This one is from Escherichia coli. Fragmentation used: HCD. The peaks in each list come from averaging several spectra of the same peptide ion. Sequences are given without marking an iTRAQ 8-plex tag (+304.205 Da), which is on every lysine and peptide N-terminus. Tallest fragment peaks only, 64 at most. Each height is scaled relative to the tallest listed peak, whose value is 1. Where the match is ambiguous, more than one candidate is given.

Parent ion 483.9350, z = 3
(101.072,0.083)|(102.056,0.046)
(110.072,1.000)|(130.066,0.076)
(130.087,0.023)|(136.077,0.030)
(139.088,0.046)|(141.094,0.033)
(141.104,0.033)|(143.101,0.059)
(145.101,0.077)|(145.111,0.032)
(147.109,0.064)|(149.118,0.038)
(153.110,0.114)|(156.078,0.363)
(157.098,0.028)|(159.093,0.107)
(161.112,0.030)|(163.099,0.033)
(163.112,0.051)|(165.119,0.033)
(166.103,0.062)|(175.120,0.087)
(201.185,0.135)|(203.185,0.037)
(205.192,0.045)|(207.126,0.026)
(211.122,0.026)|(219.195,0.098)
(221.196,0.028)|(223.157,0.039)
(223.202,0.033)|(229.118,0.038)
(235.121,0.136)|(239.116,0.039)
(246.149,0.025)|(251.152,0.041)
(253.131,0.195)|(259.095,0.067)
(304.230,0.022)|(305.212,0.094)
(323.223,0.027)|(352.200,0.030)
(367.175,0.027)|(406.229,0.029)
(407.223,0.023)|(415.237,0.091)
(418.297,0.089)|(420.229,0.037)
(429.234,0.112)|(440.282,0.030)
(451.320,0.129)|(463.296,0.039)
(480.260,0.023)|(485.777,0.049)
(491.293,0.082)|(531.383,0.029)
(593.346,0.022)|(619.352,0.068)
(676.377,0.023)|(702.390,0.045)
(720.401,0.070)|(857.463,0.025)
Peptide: WQTHLINPH (prob. 99%)
Modified residues: only the fixed ones
Calculated mass: 1448.7831 Da
Backbone bonds with an ion: 8 of 8
Protein: Ribosome-associated inhibitor A (raiA, P0AD49)
Residues: 30-38
Protein's organism: Escherichia coli
Fragment ions:
  110.07 H immonium
  156.08 y1
  253.13 y2
  235.12 y2-H2O
  429.23 b4++
  159.09 W immonium
  305.21 cleaved tag
  101.07 Q immonium
  491.29 b1
  720.40 b3
  619.35 b2
  485.78 b5++
  702.39 b3-H2O
  251.15 int(HL)
  239.12 int(TH)
  223.16 int(HL-CO)
  463.30 a1
  420.23 b4-H2O++
  352.20 int(THL)
  367.18 y3
  211.12 int(TH-CO)
  857.46 b4
  407.22 y7-H2O++
  480.26 y4
  593.35 y5